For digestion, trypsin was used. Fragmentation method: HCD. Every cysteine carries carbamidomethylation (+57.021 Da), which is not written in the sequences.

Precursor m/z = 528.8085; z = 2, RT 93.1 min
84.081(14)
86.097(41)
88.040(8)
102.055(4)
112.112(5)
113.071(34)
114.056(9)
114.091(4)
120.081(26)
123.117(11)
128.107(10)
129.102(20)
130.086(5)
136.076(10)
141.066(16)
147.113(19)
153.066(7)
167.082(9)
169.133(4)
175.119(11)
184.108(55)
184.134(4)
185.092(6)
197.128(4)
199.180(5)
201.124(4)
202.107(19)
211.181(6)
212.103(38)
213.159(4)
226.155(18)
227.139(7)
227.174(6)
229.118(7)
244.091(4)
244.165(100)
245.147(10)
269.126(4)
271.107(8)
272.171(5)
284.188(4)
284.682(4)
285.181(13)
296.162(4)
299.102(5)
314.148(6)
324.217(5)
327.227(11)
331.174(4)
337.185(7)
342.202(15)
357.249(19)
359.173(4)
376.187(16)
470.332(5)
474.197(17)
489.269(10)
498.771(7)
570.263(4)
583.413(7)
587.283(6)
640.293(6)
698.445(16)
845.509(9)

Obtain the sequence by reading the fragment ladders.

Precursor m/z = 528.8085, charge = 2+, neutral mass = 1055.602 Da.

The y series goes from the C-terminus, and its starting value is water plus a proton (19.018):
y1 147.113: +128.095 = K
y2 244.165: +97.052 = P
y3 357.249: +113.084 = L/I
y4 470.332: +113.083 = L/I
y5 583.413: +113.081 = L/I
y6 698.445: +115.032 = D
y7 845.509: +147.064 = F
What remains between the final y ion and the whole peptide (MH+)? 211.10 = tentatively N + P, order unknown

The b series goes from the N-terminus, and its starting value is a proton (1.007):
b1 141.066: +140.059 = N with the terminal +26.02
b2 212.103: +71.037 = A
b3 359.173: +147.070 = F
b4 474.197: +115.024 = D
b5 587.283: +113.086 = L/I

The match is the peptide [+26.0157]-NAFDLLLPK. Its calculated mass is 1055.602 Da. The masses do not tell L from I, so that choice is not read from the ladders.

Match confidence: strong
Peak identities: 84.081 imm(K-NH3) | 86.097 imm(L/I) | 88.040 imm(D) | 113.071 a1 | 120.081 imm(F) | 129.102 y1-H2O | 130.086 y1-NH3 | 141.066 b1 | 147.113 y1 | 184.108 a2 | 199.180 internal LL-CO | 201.124 internal DL-CO | 212.103 b2 | 226.155 y2-H2O | 227.139 y2-NH3 | 227.174 internal LL | 229.118 internal DL | 244.165 y2 | 331.174 a3 | 342.202 internal DLL | 357.249 y3 | 359.173 b3 | 376.187 internal FDL | 470.332 y4 | 474.197 b4 | 489.269 internal FDLL | 570.263 b5-NH3 | 583.413 y5 | 587.283 b5 | 698.445 y6 | 845.509 y7